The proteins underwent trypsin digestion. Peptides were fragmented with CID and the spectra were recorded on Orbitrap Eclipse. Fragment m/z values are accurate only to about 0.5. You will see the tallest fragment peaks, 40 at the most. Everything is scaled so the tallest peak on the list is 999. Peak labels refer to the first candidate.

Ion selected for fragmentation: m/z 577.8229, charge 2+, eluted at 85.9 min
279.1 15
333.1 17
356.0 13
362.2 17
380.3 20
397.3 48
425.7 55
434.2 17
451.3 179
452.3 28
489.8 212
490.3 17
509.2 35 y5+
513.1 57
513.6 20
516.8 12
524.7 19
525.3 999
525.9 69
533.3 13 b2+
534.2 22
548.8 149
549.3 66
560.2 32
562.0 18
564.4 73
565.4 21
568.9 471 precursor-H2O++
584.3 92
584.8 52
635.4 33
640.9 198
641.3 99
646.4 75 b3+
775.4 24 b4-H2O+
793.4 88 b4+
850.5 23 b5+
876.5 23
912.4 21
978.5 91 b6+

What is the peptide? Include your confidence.
1. (+304.21)-IDIFGQAS - confident